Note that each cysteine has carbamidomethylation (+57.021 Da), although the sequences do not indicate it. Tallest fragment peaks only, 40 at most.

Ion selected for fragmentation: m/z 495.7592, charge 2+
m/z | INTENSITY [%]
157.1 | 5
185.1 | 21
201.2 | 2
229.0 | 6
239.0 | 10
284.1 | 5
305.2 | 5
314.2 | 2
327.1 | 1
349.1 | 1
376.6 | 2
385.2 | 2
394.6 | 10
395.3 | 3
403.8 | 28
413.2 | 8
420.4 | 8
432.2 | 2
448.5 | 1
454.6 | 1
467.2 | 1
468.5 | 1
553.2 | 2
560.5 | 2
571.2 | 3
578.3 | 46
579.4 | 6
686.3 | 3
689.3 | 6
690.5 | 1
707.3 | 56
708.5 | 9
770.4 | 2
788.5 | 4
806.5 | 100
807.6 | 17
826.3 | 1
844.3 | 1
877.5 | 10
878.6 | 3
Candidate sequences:
1) LAVQ[Deamidated]SADSAK (99%)
Modified residues: deamidation on Q4 | Theoretical neutral mass: 989.5029 Da | Share of listed intensity explained: 91% | Bonds covered: 6 of 9 | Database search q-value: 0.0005 | Order taken from the database: S5-A6, S8-K10
Ions assigned: 157.1 is a2 | 185.1 is b2 | 284.1 is b3 | 305.2 is y3 | 385.2 is a4 | 394.6 is y8-H2O++ | 395.3 is b4-H2O | 403.8 is y8++ | 413.2 is b4 | 420.4 is y4 | 571.2 is b6 | 578.3 is y6 | 579.4 is y6 isotope | 686.3 is b7 | 689.3 is y7-H2O | 690.5 is y7-H2O isotope | 707.3 is y7 | 708.5 is y7 isotope | 788.5 is y8-H2O | 806.5 is y8 | 807.6 is y8 isotope | 877.5 is y9 | 878.6 is y9 isotope

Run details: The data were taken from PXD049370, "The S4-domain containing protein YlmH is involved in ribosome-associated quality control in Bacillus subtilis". The biological material was derived from Bacillus subtilis subsp. subtilis str. 168. Sample details: strain: 168; material: cells; medium: LB; extract: anti-FLAG affinity pull-down, in-gel tryptic digest. The proteins were cleaved with trypsin. The mass spectrometer used for acquisition was Q Exactive Plus. Expect fragment mass errors of up to 0.5 m/z.